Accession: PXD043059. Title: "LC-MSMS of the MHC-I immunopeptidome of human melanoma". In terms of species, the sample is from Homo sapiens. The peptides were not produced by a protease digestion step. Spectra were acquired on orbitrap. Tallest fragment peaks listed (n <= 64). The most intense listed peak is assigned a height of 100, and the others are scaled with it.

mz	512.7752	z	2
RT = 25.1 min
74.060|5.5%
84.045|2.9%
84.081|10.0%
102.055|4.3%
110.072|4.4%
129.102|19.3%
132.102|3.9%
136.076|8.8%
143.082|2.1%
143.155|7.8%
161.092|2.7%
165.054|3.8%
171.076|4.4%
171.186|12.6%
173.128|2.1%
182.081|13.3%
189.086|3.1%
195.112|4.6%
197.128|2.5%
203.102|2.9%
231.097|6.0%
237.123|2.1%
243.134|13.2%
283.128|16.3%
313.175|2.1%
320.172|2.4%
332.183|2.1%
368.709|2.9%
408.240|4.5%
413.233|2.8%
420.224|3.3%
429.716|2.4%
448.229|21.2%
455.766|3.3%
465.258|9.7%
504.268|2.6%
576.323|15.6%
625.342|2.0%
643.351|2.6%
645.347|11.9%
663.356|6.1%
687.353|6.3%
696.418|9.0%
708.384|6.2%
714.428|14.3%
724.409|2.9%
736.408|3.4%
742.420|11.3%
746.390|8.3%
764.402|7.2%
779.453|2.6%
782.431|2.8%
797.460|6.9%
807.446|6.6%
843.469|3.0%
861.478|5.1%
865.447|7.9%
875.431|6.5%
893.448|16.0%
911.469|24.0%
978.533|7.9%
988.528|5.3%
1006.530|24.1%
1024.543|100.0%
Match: RYQKSTEL
Estimated confidence: 0.99
PTMs: none
Molecular formula: C44H73N13O15
Matched intensity: 48%
Bonds covered: 6 of 7
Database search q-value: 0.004
Neutral mass: 1023.536 Da
What each peak is:
imm. T: 74.06
imm. E-18: 84.05
imm. K-17: 84.08
imm. E: 102.06
y1: 132.10
imm. Y: 136.08
y2-18: 243.13
b2: 320.17
b5(2+): 332.18
internal YQK: 420.22
b3: 448.23
precursor-17(2+): 504.27
b4: 576.32
b5-18: 645.35
b5: 663.36
a6: 736.41
b6-18: 746.39
b6: 764.40
a7: 865.45
b7-18: 875.43
b7: 893.45
precursor: 1024.54